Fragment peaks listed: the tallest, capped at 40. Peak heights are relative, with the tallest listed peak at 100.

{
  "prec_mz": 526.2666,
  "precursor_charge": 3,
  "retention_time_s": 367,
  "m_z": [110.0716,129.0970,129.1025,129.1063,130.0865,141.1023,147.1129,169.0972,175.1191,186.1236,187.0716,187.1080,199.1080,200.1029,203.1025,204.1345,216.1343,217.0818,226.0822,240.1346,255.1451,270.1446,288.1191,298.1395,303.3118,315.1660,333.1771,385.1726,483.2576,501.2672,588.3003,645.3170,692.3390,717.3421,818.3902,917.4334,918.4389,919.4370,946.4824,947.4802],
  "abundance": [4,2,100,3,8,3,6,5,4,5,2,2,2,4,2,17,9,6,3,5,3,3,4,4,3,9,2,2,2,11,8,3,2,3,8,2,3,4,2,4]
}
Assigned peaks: 147.1129 is y1 +K, 204.1345 is y2 +G, 333.1771 is y3 +E, 501.2672 is y5 +PA, 588.3003 is y6 +S, 717.3421 is y7 +E, 818.3902 is y8 +T, 946.4824 is y9 +K, 216.1343 is b2 +SK, 129.1025 is y1-H2O, 130.0865 is y1-NH3, 186.1236 is y2-H2O, 187.1080 is y2-NH3, 315.1660 is y3-H2O, 483.2576 is y5-H2O, 199.1080 is b2-NH3, 288.1191 is TDA internal, 298.1395 is PAE internal, 385.1726 is ESPA internal
Putative peptide: SKTDAQKTESPAEGK, probability 99%
Modified residues: none
Formula: C64H109N19O27
Theoretical neutral mass: 1575.7740 Da
Backbone bonds with an ion: 9 of 14

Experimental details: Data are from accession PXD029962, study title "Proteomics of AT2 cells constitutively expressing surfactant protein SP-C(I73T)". Derived from Mus musculus. Conditions of this sample: strain: C57BL/6J; material: isolated lung alveolar type 2 cells; genotype: Sftpc I73T knock-in (I73T/CreERT). Proteolysis was carried out with trypsin. Fragmentation by HCD; spectra measured on Q Exactive HF.